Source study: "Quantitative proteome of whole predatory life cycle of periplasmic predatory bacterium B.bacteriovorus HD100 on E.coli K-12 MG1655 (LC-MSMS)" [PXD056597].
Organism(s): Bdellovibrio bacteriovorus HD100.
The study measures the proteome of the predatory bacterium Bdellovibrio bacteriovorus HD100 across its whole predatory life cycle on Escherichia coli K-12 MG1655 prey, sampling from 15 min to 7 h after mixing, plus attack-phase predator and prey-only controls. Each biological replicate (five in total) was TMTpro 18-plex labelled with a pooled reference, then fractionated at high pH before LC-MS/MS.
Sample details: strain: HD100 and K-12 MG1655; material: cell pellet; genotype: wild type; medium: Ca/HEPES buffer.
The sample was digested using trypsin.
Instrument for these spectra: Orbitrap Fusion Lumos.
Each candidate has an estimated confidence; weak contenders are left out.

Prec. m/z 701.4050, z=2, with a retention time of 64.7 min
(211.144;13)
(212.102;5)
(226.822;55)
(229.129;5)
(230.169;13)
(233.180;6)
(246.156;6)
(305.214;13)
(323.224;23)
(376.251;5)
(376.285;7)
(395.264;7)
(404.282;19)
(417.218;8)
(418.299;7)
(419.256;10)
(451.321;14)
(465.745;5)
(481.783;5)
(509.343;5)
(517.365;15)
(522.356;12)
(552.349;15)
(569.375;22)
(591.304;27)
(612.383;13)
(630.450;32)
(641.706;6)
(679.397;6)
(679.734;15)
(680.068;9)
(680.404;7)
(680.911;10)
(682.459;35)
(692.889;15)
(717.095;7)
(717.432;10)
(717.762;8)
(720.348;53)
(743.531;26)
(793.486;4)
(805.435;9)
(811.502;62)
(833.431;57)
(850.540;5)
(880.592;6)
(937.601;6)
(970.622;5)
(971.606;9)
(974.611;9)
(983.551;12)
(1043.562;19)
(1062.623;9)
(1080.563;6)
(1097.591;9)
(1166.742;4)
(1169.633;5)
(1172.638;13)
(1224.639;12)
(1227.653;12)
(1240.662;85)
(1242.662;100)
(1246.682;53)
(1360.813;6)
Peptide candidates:
* [TMTpro]-NGDEIPLIAR (99%)
Mods: a TMTpro tag on the N-terminus
Molecular formula: C55[13C]7H105N15[15N]2O19
Calculated monoisotopic mass: 1400.7948 Da
Backbone bonds with an ion: 6 of 9
Protein: Putative integral membrane protein containing HD domain (Bd2421, Q6MKH2)
Annotated peaks: 811.502 (y7) | 833.431 (b5) | 720.348 (b4) | 682.459 (y6) | 591.304 (b3) | 569.375 (y5) | 1043.562 (b7) | 552.349 (y5-NH3) | 692.889 (p-NH3²⁺) | 305.214 (intact tag) | 983.551 (y9) | 419.256 (b1) | 805.435 (a5) | 395.264 (int(PLIA)) | 246.156 (y2) | 229.129 (y2-NH3) | 793.486 (y7-H2O)